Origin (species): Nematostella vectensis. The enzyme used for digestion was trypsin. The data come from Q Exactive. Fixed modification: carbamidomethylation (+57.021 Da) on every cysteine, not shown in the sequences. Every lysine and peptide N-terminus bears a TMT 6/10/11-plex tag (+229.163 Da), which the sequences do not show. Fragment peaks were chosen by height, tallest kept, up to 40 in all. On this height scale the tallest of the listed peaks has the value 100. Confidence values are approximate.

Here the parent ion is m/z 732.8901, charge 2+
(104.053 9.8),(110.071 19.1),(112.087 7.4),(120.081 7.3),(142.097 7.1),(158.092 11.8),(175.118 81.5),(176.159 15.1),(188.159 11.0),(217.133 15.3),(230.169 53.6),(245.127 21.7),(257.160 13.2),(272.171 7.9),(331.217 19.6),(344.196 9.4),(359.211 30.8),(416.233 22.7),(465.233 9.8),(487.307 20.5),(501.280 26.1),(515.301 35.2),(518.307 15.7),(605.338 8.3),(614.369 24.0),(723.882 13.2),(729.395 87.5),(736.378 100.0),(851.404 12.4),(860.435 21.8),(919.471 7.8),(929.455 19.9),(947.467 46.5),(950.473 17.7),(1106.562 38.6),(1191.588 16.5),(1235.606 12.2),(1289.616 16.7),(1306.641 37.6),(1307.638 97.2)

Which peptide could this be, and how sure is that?
* EGVVDMSPFVR (prob. 99%)

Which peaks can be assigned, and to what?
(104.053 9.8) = imm M,(110.071 19.1) = ?,(112.087 7.4) = imm R-NH3,(120.081 7.3) = imm F,(142.097 7.1) = ?,(158.092 11.8) = y1-NH3,(175.118 81.5) = y1,(176.159 15.1) = ?,(188.159 11.0) = ?,(217.133 15.3) = int(PF-CO),(230.169 53.6) = tag ion,(245.127 21.7) = int(PF),(257.160 13.2) = y2-NH3,(272.171 7.9) = ?,(331.217 19.6) = a1,(344.196 9.4) = int(PFV),(359.211 30.8) = b1,(416.233 22.7) = b2,(465.233 9.8) = ?,(487.307 20.5) = a3,(501.280 26.1) = y4-NH3,(515.301 35.2) = b3,(518.307 15.7) = y4,(605.338 8.3) = y5,(614.369 24.0) = b4,(723.882 13.2) = prec-H2O(2+),(729.395 87.5) = b5,(736.378 100.0) = y6,(851.404 12.4) = y7,(860.435 21.8) = b6,(919.471 7.8) = a7,(929.455 19.9) = b7-H2O,(947.467 46.5) = b7,(950.473 17.7) = y8,(1106.562 38.6) = y10,(1191.588 16.5) = b9,(1235.606 12.2) = ?,(1289.616 16.7) = ?,(1306.641 37.6) = ?,(1307.638 97.2) = ?

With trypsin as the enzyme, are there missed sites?
None were missed.

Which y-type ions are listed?
y1, y4, y5, y6, y7, y8 and y10.

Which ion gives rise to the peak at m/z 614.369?
m/z 614.369 is assigned as b4, that is, the first 4 residues (EGVV), charge 1+.